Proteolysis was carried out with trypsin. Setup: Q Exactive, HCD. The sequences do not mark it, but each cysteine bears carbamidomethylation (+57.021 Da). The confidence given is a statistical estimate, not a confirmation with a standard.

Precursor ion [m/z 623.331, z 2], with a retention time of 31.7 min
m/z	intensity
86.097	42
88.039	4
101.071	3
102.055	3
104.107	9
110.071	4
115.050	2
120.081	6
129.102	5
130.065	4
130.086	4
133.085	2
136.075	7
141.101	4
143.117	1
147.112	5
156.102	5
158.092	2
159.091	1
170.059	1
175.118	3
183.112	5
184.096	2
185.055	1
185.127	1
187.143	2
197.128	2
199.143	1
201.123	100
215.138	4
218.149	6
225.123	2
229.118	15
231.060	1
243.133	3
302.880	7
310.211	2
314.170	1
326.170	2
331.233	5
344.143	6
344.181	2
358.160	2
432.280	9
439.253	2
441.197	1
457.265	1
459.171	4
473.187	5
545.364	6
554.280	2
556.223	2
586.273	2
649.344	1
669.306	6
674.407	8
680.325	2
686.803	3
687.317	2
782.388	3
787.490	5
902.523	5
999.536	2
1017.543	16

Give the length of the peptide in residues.
11 residues long.

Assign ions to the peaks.
201.123 a2, 86.097 imm. L/I, 1017.543 y9, 229.118 b2, 432.280 y4, 674.407 y6, 218.149 y2, 545.364 y5, 344.143 b3, 331.233 y3, 902.523 y8, 787.490 y7, 473.187 int DDLE, 147.112 y1, 129.102 y1-H2O, 215.138 int LT, 459.171 b4, 88.039 a1, 130.086 y1-NH3, 102.055 imm. E, 243.133 int LE, 197.128 int LT-H2O, 358.160 int DLE, 326.170 int ELT-H2O, 344.181 int ELT, 999.536 y9-H2O, 225.123 int LE-H2O, 187.143 int LT-CO, 231.060 int DD, 457.265 int LELT, 185.127 int LA

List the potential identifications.
DIDDLELTLAK (prob. 99%)

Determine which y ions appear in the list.
y1, y2, y3, y4, y5, y6, y7, y8 and y9.

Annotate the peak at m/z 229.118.
m/z 229.118 = b2; the first 2 residues (DI), charge 1+.

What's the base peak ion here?
The ion at m/z 201.123 is a2, corresponding to the first 2 residues (DI), charge 1+, minus CO.